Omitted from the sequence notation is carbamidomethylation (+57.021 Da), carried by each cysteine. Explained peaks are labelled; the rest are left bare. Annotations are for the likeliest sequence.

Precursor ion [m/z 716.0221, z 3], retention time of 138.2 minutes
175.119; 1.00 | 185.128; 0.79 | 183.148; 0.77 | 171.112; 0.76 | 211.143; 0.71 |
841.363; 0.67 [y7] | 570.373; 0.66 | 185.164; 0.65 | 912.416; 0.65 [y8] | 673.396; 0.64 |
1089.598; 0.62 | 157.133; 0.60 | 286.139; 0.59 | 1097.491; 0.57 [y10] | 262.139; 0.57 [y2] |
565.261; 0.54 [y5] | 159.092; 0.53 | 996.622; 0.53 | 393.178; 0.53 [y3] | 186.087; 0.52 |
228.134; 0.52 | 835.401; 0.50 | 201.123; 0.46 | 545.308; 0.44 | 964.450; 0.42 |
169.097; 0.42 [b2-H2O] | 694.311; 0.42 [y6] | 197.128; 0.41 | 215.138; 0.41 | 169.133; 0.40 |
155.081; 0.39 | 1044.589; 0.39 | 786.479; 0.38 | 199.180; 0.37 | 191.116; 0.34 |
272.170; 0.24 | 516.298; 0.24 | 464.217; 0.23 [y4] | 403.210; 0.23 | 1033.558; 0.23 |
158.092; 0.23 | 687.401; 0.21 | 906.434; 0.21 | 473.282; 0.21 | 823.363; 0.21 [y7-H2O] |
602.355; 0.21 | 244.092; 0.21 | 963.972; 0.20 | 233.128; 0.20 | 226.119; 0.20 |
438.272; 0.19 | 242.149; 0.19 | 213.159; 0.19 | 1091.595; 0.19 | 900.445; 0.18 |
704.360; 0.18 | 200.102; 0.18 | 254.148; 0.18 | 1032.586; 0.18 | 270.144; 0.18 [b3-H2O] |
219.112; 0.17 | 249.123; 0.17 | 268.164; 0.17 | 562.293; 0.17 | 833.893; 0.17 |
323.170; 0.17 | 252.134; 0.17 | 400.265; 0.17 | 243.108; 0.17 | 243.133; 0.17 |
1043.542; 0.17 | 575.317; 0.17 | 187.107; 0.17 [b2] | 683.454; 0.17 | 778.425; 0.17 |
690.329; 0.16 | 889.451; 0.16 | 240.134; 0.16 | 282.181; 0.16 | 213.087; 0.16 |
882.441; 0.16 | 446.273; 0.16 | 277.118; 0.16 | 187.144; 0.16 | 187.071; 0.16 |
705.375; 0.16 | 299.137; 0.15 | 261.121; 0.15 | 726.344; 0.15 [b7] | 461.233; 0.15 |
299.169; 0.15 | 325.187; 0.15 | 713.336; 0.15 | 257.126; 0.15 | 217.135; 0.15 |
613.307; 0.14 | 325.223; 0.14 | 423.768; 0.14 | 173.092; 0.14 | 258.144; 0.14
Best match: VSTFGYAPLINAAFETAMDK, probability 0.99
PTMs: none
Molecular formula: C98H148N22O30S
Theoretical neutral mass: 2145.0452 Da
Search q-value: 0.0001
Protein match: Phosphate transport system permease protein PstA (pstA, Q5LS20)
Position in protein: 95-114
Species: Ruegeria pomeroyi
Precursor neutral mass: 2145.044 Da
Stretches of unproven order: V1-S2, T3-A7, P8-I10, N11-A12, D19-K20

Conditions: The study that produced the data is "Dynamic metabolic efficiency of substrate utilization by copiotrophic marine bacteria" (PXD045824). The study covers Alteromonas macleodii and Ruegeria pomeroyi DSS-3. Conditions of this sample: strain: DSS-3; material: cells; medium: glucose + acetate. The peptides come from proteins digested with trypsin. Spectra from Orbitrap Fusion.